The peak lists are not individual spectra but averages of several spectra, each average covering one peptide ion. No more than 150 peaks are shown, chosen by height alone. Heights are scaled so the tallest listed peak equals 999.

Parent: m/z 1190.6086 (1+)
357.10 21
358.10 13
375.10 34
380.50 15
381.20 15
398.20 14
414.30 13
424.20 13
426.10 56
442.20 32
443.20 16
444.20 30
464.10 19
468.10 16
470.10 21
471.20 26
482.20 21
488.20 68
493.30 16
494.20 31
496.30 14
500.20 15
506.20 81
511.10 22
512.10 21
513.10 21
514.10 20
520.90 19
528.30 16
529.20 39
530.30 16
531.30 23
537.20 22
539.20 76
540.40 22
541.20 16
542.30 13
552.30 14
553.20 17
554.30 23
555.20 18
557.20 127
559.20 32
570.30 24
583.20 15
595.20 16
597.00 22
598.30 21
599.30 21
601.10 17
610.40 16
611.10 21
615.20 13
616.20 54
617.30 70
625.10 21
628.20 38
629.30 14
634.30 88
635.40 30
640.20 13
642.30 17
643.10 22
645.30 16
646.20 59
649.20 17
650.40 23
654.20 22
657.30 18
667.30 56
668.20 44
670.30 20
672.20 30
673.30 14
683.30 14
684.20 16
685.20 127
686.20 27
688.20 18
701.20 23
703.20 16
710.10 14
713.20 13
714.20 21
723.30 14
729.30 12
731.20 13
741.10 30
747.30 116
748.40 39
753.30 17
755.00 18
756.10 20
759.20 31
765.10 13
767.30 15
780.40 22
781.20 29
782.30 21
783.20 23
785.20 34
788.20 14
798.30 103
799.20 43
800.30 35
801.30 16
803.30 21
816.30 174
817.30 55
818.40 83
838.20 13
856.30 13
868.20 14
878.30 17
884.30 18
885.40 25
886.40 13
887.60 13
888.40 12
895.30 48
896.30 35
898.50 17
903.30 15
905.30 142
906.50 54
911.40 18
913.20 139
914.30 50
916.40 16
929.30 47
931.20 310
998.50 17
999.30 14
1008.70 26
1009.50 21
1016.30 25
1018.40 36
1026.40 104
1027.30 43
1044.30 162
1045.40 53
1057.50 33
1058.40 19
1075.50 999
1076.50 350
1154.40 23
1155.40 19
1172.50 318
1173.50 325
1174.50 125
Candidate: DGISALQMDIK (0.99)
PTMs: none | Chemical formula: C50H87N13O18S | Theoretical neutral mass: 1189.6013 Da | Bonds covered: 9 of 10 | Source protein: Polyribonucleotide nucleotidyltransferase (pnp, P05055) | Order not fixed by the main ion series: G2-I3
Fragment matches: 1075.50 (y10), 1076.50 (y10 13C), 1173.50 (precursor-NH3), 1172.50 (precursor-H2O), 931.20 (b9), 816.30 (b8), 1044.30 (b10), 905.30 (y8), 913.20 (b9-H2O), 557.20 (b6), 685.20 (b7), 747.30 (y6), 1026.40 (b10-H2O), 798.30 (b8-H2O), 634.30 (y5), 818.40 (y7), 506.20 (y4), 817.30 (b8 13C), 1045.40 (b10 13C), 914.30 (b9-H2O 13C), 1027.30 (b10-H2O 13C), 799.20 (b8-H2O 13C), 748.40 (y6 13C), 635.40 (y5 13C), 686.20 (b7 13C)

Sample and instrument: Source organism: Escherichia coli. Frag. method: CID. Fragments were measured at unit resolution, so match them within 0.5 m/z.